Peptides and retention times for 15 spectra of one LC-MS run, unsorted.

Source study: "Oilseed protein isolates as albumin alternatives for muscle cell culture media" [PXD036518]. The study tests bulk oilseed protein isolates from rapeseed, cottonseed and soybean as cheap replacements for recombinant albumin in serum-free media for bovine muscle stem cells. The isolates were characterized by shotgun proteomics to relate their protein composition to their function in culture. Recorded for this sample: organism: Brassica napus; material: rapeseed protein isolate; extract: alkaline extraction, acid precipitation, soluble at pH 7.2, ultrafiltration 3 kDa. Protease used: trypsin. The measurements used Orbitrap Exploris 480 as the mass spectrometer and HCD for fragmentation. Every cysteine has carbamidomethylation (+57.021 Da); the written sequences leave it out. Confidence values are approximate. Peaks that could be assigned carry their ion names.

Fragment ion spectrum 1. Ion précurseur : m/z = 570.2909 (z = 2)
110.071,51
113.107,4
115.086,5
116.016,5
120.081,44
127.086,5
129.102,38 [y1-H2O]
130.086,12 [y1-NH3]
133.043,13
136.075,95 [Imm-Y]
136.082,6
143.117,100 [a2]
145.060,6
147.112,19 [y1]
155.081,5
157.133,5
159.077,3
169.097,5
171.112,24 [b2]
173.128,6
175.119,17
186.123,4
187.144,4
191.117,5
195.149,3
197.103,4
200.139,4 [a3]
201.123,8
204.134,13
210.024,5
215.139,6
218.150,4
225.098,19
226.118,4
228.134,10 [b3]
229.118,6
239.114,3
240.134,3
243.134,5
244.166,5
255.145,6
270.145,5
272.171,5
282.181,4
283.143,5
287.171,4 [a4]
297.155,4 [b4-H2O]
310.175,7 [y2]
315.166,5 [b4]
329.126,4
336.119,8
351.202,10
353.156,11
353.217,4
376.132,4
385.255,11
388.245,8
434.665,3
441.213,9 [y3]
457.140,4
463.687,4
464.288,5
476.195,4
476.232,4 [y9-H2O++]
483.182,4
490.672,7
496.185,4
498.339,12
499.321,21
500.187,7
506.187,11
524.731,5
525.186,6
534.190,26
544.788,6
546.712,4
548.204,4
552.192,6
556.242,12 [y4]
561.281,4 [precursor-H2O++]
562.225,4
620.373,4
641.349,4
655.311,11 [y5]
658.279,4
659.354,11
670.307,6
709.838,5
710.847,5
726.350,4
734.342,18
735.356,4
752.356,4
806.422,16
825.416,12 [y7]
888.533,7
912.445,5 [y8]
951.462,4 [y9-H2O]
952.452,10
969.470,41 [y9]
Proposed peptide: GIGSGIVDMYK (0.99)
Recorded at 47.7 min

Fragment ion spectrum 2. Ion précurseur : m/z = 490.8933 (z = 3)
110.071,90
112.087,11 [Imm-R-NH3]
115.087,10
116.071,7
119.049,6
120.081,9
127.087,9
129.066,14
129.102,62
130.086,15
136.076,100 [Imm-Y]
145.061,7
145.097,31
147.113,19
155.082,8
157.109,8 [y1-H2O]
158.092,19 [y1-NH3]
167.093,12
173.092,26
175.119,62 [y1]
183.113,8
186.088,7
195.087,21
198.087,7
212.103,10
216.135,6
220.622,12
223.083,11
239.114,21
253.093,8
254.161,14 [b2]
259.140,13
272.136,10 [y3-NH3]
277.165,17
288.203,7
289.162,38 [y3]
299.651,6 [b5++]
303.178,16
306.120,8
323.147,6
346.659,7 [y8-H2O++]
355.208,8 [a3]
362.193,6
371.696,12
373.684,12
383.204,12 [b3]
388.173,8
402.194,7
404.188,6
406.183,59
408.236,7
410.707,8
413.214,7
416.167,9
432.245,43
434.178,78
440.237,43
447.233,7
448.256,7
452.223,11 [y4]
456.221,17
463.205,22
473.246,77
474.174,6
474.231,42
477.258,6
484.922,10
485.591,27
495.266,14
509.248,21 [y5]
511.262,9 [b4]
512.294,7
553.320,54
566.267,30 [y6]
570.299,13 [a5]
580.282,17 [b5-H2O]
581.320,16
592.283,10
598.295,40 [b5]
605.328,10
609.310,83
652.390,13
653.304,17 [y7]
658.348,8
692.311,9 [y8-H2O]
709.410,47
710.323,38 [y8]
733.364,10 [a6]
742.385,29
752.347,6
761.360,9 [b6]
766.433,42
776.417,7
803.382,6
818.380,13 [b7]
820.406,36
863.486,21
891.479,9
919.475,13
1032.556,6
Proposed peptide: RPEQSYGSGGYGGR (0.99)
Another precursor seems to contribute: RPPGSNPGGVLHQR (3+, m/z 491.27): y2 303.178, b4 408.236, y3 440.237, b5 495.266, y4 553.320, b6 609.310, y5 652.390, y6 709.410, y7 766.433, b9 820.406, y8 863.486, b10 919.475, b11 1032.556
Recorded at 30.4 min

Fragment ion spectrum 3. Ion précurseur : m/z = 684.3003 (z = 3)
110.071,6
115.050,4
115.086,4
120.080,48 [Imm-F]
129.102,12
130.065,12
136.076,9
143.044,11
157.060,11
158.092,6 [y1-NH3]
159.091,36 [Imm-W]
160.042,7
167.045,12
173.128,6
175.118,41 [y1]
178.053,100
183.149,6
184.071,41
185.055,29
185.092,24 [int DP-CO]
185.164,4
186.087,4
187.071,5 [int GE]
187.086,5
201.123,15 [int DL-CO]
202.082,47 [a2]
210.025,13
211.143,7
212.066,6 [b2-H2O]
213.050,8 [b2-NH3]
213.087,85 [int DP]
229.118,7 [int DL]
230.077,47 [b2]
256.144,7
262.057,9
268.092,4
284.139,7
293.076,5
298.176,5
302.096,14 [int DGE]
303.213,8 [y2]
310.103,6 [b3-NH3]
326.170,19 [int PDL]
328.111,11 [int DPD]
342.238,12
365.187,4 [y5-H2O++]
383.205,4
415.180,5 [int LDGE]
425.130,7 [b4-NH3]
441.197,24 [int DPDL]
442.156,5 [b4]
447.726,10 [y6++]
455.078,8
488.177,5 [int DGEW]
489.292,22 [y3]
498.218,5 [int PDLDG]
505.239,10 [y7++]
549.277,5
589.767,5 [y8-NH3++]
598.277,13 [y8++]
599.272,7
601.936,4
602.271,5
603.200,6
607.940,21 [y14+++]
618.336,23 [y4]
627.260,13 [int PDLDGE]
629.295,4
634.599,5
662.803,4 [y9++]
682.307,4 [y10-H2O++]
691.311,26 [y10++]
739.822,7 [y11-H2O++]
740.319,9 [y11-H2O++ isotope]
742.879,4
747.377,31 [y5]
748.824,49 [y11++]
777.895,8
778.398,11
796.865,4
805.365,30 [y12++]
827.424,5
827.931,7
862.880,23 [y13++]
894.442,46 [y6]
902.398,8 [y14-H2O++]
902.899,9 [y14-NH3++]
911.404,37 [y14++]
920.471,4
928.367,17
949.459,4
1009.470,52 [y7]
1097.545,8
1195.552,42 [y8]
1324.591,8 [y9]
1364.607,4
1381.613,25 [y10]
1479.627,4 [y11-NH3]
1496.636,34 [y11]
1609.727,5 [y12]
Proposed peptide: NDPDLDGEWDFEEWKR (0.99)
Recorded at 53.8 min

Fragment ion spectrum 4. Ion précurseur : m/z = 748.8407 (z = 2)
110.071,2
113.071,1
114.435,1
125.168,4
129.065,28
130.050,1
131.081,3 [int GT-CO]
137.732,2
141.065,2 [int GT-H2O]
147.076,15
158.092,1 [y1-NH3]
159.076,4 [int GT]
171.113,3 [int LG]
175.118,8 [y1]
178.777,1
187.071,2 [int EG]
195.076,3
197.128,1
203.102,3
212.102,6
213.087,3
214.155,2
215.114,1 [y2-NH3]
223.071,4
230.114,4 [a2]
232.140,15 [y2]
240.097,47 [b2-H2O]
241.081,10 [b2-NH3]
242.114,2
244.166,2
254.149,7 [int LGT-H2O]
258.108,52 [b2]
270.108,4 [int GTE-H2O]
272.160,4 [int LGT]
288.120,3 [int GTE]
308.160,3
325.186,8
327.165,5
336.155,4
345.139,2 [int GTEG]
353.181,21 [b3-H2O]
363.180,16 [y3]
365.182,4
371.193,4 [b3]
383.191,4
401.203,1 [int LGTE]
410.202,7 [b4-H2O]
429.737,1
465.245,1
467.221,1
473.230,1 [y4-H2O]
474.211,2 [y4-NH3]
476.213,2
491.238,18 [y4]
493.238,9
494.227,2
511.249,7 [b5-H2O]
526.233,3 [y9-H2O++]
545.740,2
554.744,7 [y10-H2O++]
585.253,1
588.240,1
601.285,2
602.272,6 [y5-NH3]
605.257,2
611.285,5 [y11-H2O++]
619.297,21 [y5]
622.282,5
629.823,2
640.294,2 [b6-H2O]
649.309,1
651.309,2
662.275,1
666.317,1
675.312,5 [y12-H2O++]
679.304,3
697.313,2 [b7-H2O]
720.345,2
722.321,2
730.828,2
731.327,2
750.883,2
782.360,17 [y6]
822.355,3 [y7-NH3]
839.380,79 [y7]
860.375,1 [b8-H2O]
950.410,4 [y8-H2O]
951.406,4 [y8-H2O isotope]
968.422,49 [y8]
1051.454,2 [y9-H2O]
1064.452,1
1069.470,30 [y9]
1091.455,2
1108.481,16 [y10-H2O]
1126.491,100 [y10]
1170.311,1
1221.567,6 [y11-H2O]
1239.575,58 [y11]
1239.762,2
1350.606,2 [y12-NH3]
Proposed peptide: EQLGTEGYQQMGR (0.99)
Recorded at 38.2 min

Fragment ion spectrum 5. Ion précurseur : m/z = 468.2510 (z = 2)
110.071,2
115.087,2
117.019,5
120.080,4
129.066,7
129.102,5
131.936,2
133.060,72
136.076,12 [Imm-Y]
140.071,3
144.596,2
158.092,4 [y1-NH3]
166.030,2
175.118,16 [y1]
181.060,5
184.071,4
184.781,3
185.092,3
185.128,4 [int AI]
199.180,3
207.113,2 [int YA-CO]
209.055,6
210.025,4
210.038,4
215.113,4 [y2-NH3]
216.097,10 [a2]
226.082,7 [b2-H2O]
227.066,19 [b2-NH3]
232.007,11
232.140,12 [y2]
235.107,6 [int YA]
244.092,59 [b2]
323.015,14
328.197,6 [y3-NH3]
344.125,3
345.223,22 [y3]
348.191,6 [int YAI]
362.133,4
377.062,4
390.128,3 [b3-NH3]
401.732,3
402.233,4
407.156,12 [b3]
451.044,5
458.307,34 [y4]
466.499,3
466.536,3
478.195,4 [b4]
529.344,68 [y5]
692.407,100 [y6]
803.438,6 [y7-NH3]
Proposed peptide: DQYAIIGR (0.99)
Recorded at 43.7 min

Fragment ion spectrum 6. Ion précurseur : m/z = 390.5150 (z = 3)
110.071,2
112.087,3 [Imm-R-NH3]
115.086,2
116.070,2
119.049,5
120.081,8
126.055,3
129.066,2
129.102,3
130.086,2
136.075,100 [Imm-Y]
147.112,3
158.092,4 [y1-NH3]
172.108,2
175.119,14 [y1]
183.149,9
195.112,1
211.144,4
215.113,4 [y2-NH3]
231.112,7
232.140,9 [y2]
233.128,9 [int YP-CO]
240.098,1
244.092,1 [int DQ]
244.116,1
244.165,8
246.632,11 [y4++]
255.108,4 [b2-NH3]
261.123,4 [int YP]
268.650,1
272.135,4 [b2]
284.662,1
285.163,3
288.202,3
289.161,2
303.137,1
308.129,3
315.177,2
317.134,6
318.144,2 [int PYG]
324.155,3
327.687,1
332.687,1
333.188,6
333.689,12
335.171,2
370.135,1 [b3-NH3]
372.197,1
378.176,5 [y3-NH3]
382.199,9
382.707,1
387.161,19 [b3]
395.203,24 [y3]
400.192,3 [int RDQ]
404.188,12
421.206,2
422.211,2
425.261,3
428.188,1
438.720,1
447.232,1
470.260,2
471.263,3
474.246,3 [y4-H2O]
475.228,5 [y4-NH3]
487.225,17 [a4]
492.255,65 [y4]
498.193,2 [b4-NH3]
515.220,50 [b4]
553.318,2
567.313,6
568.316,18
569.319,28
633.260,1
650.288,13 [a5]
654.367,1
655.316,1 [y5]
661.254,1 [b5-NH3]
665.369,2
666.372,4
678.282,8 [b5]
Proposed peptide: DRDQYPYGR (0.99)
Recorded at 31.5 min

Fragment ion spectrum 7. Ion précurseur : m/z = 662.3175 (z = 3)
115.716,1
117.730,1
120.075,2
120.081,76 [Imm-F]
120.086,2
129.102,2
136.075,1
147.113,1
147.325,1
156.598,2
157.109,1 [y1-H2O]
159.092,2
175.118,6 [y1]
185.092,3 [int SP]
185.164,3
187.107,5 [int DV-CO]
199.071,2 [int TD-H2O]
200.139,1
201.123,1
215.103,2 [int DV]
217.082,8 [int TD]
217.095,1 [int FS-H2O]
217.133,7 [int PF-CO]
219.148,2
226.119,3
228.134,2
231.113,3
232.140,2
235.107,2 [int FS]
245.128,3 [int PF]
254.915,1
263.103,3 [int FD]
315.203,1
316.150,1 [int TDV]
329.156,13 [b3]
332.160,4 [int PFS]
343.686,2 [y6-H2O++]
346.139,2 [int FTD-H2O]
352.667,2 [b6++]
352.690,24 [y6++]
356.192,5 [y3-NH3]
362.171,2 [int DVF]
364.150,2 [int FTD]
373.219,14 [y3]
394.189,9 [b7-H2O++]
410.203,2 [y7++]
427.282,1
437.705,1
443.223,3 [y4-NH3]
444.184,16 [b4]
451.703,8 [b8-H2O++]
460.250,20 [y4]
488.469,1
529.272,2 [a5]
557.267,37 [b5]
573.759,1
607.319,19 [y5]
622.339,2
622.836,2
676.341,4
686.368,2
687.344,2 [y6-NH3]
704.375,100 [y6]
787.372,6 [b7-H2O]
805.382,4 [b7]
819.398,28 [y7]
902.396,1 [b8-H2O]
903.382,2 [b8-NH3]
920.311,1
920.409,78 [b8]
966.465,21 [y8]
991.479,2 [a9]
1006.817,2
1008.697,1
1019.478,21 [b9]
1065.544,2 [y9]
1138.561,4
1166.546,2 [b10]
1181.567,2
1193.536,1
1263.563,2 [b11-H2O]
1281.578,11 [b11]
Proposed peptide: RGDDIFTDVFDPFSPTR (0.99)
Recorded at 64.5 min

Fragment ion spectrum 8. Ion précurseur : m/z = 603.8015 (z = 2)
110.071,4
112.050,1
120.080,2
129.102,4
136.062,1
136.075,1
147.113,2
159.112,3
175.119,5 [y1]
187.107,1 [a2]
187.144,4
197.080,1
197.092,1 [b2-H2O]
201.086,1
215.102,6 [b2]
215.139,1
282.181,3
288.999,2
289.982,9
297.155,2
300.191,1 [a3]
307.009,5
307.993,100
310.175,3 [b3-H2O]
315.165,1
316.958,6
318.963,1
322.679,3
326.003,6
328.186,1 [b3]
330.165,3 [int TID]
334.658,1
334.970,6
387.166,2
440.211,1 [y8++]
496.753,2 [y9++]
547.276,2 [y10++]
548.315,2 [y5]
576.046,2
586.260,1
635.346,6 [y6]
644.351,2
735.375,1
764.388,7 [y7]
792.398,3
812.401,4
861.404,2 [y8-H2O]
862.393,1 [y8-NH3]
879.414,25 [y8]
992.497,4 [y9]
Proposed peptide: [Acetyl]-ATIDESSSAKR (0.99)
Recorded at 32.0 min

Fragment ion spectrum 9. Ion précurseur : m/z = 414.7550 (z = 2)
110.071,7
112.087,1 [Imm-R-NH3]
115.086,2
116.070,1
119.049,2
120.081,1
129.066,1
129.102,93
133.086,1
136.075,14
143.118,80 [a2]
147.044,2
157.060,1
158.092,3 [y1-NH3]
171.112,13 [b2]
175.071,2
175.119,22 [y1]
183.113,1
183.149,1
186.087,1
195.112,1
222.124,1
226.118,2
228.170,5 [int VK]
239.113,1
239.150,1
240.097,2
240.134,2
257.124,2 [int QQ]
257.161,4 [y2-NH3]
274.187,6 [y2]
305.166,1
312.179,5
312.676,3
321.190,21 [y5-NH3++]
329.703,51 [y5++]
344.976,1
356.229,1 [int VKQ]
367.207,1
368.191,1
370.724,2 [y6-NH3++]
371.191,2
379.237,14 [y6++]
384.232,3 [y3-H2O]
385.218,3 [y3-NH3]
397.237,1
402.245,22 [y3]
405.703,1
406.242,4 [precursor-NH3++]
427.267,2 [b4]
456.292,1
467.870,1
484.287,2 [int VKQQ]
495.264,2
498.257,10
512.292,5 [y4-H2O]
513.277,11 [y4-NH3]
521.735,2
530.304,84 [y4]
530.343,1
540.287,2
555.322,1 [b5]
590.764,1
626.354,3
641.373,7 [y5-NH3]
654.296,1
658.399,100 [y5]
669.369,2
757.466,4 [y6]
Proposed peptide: AVKQQVR (0.99)
Recorded at 12.3 min

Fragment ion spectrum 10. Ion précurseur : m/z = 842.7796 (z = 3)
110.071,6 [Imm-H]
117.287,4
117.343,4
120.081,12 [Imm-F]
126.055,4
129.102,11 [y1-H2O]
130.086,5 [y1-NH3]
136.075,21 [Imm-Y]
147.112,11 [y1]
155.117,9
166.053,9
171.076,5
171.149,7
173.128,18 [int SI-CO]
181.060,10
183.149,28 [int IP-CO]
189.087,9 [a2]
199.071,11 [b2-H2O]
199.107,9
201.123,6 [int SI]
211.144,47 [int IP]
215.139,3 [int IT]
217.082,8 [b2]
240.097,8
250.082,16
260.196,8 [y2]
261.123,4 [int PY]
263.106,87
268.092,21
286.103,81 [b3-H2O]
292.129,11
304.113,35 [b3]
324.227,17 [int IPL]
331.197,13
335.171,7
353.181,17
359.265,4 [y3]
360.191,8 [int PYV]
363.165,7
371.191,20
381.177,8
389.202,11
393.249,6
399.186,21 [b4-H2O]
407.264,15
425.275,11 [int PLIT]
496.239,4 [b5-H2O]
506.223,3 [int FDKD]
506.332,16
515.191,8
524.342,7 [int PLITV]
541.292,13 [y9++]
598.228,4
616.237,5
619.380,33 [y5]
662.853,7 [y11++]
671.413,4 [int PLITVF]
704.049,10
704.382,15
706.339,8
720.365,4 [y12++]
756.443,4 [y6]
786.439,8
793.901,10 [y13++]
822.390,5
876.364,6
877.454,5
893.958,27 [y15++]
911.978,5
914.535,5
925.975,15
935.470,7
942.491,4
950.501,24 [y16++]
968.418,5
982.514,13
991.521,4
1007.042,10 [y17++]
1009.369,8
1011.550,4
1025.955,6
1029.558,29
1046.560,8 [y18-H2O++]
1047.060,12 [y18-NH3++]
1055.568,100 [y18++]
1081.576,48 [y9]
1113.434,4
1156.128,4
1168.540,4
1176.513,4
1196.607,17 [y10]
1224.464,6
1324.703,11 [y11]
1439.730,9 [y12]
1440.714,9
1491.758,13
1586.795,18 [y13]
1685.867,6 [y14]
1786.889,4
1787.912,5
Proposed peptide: ESSIPLITVFDKDPNNHPYVIK (0.99)
Another precursor seems to contribute: AGYAIDAIGAYFHTGSQGGEGGDPSK (3+, m/z 842.72): b3 292.129, y3 331.197, b4 363.165, y13 1176.513
Recorded at 53.4 min

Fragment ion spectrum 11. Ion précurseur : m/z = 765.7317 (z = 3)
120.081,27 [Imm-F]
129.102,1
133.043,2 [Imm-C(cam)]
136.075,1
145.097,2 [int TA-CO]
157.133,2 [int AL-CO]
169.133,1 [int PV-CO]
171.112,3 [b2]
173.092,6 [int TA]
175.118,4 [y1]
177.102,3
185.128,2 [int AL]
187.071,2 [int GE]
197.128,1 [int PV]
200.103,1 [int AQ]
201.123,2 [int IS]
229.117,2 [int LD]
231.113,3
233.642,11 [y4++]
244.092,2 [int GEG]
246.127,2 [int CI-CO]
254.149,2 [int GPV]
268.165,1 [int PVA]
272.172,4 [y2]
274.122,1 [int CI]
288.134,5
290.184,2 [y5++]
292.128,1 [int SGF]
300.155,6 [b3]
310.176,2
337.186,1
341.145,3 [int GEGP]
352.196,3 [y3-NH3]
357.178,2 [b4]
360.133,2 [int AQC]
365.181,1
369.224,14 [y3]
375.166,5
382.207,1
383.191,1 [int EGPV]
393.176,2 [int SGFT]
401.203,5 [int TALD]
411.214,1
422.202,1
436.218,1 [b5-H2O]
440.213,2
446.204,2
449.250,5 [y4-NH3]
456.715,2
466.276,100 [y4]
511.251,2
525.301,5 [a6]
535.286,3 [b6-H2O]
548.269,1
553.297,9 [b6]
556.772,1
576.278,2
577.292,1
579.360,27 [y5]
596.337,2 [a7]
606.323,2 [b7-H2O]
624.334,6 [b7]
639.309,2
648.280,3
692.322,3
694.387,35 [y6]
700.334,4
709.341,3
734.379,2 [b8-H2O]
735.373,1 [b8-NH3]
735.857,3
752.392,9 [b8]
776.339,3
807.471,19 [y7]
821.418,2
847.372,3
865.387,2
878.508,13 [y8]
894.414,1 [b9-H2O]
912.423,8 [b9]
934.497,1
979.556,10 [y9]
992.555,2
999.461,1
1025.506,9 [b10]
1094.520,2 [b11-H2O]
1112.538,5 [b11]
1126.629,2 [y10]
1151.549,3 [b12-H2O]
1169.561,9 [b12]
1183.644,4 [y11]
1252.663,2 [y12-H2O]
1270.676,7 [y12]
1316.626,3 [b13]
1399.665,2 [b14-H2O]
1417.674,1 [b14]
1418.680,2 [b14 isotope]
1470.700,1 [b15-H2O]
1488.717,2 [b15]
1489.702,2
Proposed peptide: IGEGPVAQCISGFTALDLPPPR (0.99)
Recorded at 61.3 min

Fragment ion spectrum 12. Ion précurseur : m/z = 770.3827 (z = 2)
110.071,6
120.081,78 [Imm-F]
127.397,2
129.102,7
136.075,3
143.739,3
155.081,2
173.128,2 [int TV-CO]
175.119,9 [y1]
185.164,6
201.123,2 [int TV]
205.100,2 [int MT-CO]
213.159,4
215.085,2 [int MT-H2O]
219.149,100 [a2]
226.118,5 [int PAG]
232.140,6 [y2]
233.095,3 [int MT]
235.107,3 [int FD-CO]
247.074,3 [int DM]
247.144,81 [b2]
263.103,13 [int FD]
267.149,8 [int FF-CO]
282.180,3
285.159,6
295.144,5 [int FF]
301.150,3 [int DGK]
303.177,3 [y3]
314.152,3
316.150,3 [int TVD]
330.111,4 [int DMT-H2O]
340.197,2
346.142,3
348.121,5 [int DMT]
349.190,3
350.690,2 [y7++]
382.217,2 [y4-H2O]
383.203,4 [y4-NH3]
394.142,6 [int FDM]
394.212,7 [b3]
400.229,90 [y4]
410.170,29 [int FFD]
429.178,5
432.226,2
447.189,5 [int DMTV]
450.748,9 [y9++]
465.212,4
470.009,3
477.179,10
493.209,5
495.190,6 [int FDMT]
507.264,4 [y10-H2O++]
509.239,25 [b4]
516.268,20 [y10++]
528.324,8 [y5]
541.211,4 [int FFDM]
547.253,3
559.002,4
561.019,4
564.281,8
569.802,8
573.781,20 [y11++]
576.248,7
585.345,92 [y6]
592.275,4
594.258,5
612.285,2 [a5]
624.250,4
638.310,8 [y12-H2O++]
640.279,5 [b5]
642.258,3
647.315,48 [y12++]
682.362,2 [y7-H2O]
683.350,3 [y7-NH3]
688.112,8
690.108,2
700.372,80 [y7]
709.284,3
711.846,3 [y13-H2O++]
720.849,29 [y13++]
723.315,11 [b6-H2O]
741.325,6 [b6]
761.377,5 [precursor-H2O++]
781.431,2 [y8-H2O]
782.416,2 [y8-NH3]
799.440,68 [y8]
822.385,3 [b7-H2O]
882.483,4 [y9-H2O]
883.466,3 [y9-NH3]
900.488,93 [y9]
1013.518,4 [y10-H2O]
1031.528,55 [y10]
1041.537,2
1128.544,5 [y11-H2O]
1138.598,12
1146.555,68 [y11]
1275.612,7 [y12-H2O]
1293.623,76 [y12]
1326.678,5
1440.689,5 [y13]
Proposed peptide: VFFDMTVDGKPAGR (0.99)
Recorded at 46.5 min

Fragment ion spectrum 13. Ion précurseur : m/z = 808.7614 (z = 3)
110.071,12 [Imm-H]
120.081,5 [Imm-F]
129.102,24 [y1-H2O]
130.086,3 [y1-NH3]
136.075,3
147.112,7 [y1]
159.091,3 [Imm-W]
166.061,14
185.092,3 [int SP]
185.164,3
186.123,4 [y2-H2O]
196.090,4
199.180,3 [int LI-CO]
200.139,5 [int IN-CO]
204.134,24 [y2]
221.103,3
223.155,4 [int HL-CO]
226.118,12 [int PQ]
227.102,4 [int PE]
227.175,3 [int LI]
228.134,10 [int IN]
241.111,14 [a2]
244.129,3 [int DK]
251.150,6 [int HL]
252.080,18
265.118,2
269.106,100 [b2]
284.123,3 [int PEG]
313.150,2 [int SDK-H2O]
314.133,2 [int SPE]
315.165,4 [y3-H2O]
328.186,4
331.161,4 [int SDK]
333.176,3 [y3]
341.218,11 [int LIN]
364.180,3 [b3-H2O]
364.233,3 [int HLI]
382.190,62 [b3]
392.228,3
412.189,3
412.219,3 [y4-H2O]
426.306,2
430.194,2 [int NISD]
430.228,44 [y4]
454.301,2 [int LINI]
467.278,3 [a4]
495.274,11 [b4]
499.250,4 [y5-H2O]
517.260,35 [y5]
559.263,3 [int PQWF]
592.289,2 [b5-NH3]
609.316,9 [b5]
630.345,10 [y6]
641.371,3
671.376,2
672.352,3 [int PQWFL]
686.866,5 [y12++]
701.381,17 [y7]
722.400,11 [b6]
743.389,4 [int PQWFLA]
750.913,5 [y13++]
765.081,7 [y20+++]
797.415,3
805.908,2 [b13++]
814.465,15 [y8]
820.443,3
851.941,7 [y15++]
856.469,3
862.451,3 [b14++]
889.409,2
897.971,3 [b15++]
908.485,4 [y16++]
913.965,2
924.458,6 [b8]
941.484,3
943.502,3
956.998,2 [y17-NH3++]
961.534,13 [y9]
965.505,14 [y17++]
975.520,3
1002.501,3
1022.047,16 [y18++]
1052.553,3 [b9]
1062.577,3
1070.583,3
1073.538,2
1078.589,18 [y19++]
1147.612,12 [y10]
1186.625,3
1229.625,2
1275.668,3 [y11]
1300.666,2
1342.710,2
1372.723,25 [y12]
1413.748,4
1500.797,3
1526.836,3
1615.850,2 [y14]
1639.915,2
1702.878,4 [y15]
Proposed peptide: MHLINISDKPQWFLAISPEGK (0.99)
Recorded at 55.7 min

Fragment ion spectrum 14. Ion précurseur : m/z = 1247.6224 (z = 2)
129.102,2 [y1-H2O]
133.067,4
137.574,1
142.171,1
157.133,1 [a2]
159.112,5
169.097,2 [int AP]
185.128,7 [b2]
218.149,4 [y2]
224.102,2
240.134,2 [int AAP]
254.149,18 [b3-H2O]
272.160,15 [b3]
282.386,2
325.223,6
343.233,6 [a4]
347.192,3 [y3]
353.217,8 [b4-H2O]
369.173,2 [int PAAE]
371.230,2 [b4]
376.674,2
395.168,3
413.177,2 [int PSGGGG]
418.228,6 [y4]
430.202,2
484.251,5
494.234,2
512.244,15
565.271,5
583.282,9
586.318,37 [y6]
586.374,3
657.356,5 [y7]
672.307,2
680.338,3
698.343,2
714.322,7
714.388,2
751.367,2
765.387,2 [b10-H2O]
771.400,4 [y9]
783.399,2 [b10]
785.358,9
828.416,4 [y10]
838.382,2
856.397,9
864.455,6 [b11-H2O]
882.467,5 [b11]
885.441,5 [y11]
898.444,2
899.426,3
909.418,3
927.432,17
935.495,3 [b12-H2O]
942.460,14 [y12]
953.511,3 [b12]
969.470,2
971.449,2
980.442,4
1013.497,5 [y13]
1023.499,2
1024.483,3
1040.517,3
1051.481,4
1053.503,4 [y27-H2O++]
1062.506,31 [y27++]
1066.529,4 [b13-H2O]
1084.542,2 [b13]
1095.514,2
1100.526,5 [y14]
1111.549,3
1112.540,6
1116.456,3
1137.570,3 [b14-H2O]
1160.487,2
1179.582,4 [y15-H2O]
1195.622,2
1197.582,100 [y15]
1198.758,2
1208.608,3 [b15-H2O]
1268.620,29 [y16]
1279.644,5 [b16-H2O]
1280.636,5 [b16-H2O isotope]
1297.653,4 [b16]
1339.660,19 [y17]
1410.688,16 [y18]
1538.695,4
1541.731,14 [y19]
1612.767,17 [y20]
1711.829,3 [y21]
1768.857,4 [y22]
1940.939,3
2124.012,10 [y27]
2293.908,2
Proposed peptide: LASVPSGGGGVAMAAAPSAGGGGGAPAAEAK (0.99)
Recorded at 44.1 min

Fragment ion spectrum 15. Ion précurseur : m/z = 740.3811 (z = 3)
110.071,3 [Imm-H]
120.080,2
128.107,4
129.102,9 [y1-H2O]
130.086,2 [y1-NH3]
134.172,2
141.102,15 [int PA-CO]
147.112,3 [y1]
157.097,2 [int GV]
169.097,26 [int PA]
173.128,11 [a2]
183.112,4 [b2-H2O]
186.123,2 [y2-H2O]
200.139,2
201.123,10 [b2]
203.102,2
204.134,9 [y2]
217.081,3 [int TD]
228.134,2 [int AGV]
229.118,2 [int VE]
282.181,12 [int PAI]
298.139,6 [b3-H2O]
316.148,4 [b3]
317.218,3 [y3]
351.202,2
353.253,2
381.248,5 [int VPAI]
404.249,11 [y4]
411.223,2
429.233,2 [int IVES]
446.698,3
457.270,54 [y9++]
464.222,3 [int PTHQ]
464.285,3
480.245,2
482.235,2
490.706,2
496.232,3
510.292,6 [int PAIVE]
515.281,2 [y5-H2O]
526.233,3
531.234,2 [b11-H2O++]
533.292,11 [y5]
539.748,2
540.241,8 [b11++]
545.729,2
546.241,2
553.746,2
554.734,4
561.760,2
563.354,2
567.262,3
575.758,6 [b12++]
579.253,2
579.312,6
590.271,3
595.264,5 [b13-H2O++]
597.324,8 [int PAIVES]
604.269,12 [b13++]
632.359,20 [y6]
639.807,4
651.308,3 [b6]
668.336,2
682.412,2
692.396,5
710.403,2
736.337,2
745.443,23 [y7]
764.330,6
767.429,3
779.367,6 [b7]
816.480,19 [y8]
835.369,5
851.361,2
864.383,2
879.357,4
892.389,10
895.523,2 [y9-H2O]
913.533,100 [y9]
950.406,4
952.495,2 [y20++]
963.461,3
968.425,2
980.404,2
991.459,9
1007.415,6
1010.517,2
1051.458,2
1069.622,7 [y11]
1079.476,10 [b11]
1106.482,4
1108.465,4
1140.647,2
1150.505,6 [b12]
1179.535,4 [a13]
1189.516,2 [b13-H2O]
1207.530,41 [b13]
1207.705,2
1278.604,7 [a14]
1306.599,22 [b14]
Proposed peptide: VTDPTHQGGGEAGVPAIVESLGK (0.99)
Recorded at 49.8 min